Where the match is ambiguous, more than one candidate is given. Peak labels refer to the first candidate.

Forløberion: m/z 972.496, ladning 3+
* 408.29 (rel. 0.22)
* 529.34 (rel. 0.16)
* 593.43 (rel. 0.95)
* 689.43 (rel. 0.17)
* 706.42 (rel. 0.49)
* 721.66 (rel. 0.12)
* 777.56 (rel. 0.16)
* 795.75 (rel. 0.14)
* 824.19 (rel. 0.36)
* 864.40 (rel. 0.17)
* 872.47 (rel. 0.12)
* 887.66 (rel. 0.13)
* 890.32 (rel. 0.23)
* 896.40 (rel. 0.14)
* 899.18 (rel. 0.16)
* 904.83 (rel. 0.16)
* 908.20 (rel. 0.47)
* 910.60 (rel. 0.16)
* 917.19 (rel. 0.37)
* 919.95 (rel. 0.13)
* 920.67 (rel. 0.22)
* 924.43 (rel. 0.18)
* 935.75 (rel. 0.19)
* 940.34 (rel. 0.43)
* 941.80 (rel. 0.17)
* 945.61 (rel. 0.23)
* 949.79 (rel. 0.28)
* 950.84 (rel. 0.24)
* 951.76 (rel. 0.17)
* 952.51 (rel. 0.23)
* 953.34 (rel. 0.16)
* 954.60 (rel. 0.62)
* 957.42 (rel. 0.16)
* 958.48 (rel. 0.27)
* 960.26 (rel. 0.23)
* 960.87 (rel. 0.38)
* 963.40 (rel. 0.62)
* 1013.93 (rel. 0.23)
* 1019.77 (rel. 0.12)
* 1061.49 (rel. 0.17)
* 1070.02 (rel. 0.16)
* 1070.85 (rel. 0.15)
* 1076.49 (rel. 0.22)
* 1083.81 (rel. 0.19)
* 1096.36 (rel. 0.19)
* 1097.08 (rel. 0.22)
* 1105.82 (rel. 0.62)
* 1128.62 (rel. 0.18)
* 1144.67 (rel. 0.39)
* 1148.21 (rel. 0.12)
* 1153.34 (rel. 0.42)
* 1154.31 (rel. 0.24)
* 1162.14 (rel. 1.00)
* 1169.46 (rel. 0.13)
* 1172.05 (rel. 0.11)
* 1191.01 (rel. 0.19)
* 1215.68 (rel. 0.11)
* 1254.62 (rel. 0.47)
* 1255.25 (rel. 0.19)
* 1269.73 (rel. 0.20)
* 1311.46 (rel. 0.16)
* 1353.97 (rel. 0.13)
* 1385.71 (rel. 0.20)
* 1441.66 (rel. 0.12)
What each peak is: y3 at 408.29, y5 at 593.43, y6-NH3 at 689.43, y6 at 706.42, y7 at 777.56, y15++ at 795.75, y16++ at 824.19, b18++ at 864.40, y8-H2O or y17-H2O++ at 872.47, y18++ at 917.19, b19++ at 920.67, b10-H2O at 952.51, b10-H2O isotope at 953.34, b21++ or y20-H2O++ at 1013.93, y9 at 1019.77, b22++ at 1070.02, y10 at 1076.49, b11 at 1083.81, b23++ at 1105.82, y23++ at 1144.67, b24-H2O++ at 1153.34, b24++ at 1162.14, b25++ at 1191.01, b26++ at 1254.62, b13 at 1269.73
Top hit: TGDKIIAGDVLADGPSTDLGELALGQNM(ox)K
How sure: tentative, 50%
Close rivals: TGDKILAGDVLADGPSTDLGELALGQNM(ox)K, tentative, 50%
Leucine and isoleucine cannot be told apart here.
Precursor neutral mass: 2914.466 Da

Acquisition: Species listed for the study: Bathymodiolus thermophilus and Bathymodiolus azoricus. Recorded for this sample: material: gill tissue. The peptides come from proteins digested with trypsin. Low-resolution MS/MS; allow 0.5 m/z on fragment masses.